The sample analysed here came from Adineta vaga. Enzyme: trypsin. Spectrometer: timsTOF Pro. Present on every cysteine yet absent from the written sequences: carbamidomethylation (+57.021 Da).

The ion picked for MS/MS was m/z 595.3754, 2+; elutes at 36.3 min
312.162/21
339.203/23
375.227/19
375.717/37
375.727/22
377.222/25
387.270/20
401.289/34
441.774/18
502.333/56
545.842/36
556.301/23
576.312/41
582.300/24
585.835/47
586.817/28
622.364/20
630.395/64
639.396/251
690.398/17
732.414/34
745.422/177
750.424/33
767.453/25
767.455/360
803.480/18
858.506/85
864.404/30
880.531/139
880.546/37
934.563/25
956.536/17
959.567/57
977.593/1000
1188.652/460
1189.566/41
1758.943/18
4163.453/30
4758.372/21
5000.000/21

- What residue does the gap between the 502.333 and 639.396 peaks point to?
  The residue mass of histidine (H) is 137.059, which matches the gap of 137.063.

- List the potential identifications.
    VIPIQHTLIR	99%

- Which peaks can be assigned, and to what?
  401.29 y3; 502.33 y4; 639.40 y5; 767.45 y6; 880.53 y7; 977.59 y8; 545.84 y9^2; 622.36 y5-17; 750.42 y6-17; 375.23 y6-18^2; 375.72 y6-17^2; 339.20 internal PIQ; 690.40 internal PIQHTL

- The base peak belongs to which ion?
  The signal at m/z 977.593 is annotated y8: the last 8 residues (PIQHTLIR), charge 1+.